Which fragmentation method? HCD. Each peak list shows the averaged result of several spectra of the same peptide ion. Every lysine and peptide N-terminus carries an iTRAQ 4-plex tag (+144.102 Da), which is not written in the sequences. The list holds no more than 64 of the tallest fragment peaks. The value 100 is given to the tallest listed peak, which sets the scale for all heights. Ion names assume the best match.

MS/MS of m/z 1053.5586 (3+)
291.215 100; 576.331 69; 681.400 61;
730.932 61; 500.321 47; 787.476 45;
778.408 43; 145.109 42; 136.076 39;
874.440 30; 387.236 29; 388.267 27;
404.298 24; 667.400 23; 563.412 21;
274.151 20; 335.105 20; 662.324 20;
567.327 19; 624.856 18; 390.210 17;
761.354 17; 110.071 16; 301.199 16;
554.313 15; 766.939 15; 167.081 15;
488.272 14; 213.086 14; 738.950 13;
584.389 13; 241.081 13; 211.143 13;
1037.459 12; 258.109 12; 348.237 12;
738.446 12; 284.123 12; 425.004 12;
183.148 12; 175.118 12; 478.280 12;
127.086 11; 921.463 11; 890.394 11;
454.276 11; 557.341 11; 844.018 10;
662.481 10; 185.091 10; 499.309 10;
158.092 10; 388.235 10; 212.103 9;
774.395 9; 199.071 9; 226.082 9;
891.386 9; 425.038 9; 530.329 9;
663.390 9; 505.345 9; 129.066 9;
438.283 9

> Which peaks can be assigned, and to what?
y1 +R: 175.118
y3 +TN: 390.210
y6 +QNE: 761.354
y7 +E: 890.394
y8 +F: 1037.459
b1 +E: 274.151
b2 +I: 387.236
b3 +L: 500.321
b4 +Y: 663.390
b5 +D: 778.408
b7++ +TK: 576.331
b8++ +P: 624.856
b9++ +I: 681.400
b10++ +V: 730.932
b11++ +L: 787.476
b12++ +I: 844.018
y1-NH3: 158.092
b7-H2O++: 567.327
int(PI-CO): 183.148
int(PI): 211.143
int(EQ): 258.109
int(TKPI): 584.389
imm. Y: 136.076
whole tag: 145.109
b2 isotope: 388.235
y7 isotope: 891.386

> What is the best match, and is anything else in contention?
EILYDTKPIVLIQGSYFEQNETNR, probability 0.99